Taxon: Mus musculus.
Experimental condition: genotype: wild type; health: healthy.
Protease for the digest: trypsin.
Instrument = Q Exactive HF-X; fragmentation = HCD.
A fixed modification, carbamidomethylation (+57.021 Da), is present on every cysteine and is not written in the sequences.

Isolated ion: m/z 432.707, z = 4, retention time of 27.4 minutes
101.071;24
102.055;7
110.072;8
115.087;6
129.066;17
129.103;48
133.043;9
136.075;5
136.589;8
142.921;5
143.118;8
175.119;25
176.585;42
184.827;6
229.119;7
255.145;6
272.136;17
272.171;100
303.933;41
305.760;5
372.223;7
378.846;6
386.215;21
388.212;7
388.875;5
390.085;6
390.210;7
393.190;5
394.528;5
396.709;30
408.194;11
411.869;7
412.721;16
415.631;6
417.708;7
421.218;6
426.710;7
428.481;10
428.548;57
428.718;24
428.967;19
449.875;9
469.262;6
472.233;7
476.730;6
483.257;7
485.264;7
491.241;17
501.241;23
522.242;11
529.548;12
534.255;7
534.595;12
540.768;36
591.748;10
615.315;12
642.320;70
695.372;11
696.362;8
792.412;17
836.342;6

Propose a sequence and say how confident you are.
VKEHQETLDM[Oxidation]DNPR (prob. 99%)

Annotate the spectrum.
imm. Q at 101.071, imm. E at 102.055, imm. H at 110.072, y2 2+ at 136.589, y1 at 175.119, y2-NH3 at 255.145, y2 at 272.171, y3 at 386.215, b7-H2O 2+ at 417.708, b7 2+ at 426.710, b8 2+ at 483.257, y4 at 501.241, b9 2+ at 540.768

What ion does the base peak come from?
It is y2 at m/z 272.171: the last 2 residues (PR), charge 1+.

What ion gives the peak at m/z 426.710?
The m/z 426.710 peak is b7 2+, meaning the first 7 residues (VKEHQET), charge 2+.